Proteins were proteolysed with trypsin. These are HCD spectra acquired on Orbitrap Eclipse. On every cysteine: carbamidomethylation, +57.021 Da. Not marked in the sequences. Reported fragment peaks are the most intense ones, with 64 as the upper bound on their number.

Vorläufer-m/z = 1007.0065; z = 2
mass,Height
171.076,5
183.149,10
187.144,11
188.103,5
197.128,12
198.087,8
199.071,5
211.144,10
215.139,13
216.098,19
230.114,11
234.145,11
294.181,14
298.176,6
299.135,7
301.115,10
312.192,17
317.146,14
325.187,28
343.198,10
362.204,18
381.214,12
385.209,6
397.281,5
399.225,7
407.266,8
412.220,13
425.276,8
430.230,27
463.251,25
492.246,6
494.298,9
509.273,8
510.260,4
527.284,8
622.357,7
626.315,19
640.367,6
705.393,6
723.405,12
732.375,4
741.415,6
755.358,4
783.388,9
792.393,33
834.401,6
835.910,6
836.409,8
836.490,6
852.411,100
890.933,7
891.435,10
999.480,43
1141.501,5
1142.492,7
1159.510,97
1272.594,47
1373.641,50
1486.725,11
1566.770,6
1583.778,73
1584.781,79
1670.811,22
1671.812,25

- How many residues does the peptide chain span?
  It has 18 residues.

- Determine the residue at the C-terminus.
  K, lysine.

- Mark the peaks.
  183.149 internal PL-CO, 187.144 a2, 188.103 internal QS-CO, 197.128 b2-H2O, 198.087 internal QS-H2O, 211.144 internal PL, 215.139 b2, 216.098 internal QS, 230.114 internal TQ, 234.145 y2, 294.181 internal PLT-H2O, 298.176 internal SPL, 299.135 internal TQS-H2O, 312.192 internal PLT, 317.146 internal TQS, 325.187 b3-H2O, 343.198 b3, 362.204 y4, 399.225 internal SPLT, 412.220 b4-H2O, 425.276 internal PLTI, 430.230 b4, 463.251 y5, 509.273 b5-H2O, 510.260 b5-NH3, 527.284 b5, 622.357 b6-H2O, 626.315 y6, 640.367 b6, 723.405 b7-H2O, 732.375 internal PLTICF, 741.415 b7, 755.358 y7, 783.388 y14-H2O 2+, 792.393 y14 2+, 834.401 y8-H2O, 835.910 y15 2+, 836.409 y15 2+ isotope, 836.490 b8-H2O, 852.411 y8, 890.933 y16-H2O 2+, 891.435 y16-H2O 2+ isotope, 999.480 y9, 1141.501 y10-H2O, 1142.492 y10-NH3, 1159.510 y10, 1272.594 y11, 1373.641 y12, 1486.725 y13, 1583.778 y14, 1584.781 y14 isotope, 1670.811 y15, 1671.812 y15 isotope

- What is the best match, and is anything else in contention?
  ITQSPLTICFPEYTGASK (prob. 0.99)

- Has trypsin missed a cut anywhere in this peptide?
  Missed cleavages: none.

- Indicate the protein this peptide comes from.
  Guanine nucleotide-binding protein G(i) subunit alpha-2 (GNAI2, Q3HR13), residues 279 to 296; the same sequence is also encoded elsewhere (other genes: 2).

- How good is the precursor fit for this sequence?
  The calculated m/z equals 1007.0035; accordingly, the error equals +3.0 ppm.

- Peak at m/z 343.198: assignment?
  For m/z 343.198, the assignment is b3: the first 3 residues (ITQ), charge 1+.